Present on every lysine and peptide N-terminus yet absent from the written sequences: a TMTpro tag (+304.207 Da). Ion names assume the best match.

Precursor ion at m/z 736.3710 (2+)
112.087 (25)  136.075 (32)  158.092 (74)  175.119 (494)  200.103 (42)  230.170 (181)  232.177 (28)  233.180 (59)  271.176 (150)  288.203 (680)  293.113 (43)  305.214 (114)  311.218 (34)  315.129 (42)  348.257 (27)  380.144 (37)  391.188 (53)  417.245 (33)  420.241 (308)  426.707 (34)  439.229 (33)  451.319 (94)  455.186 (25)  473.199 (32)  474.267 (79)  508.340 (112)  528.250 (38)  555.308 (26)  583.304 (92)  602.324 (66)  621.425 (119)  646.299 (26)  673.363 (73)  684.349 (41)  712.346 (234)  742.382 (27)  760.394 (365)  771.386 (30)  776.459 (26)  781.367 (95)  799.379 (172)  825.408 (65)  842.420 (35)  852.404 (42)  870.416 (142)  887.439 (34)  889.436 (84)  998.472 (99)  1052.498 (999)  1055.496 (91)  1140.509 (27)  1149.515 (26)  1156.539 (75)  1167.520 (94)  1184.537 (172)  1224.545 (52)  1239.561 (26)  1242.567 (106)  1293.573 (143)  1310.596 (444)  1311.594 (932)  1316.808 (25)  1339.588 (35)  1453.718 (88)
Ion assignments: 175.119 = y1 +R; 288.203 = y2 +I; 417.245 = y3 +E; 474.267 = y4 +G; 602.324 = y5 +Q; 673.363 = y6 +A; 760.394 = y7 +S; 889.436 = y8 +E; 1052.498 = y9 +Y; 420.241 = b1 +D; 583.304 = b2 +Y; 712.346 = b3 +E; 799.379 = b4 +S; 870.416 = b5 +A; 998.472 = b6 +Q; 1055.496 = b7 +G; 1184.537 = b8 +E; 158.092 = y1-NH3; 271.176 = y2-NH3; 742.382 = y7-H2O; 781.367 = b4-H2O; 852.404 = b5-H2O; 1167.520 = b8-NH3; 555.308 = a2; 684.349 = a3; 771.386 = a4; 842.420 = a5; 1156.539 = a8; 200.103 = AQ internal; 293.113 = YE internal; 315.129 = QGE internal; 380.144 = YES internal; 112.087 = R-NH3 immonium; 136.075 = Y immonium; 305.214 = tag ion
Best hit: DYESAQGEIR
Certainty: very strong, 99%
Chemical formula: C56[13C]7H99N15[15N]2O23
Calculated monoisotopic mass: 1470.7275 Da
Mass error: -0.1 ppm
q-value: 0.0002
Precursor neutral mass: 1470.727 Da
Stretches of unproven order: none

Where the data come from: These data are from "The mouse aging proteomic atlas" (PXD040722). Organism of origin: Mus musculus. The sample: strain: C57BL/6J; genotype: wild type; mixed in run: ages 6, 15, 24 and 30 months. Protease: trypsin. Measured on Orbitrap Fusion Lumos.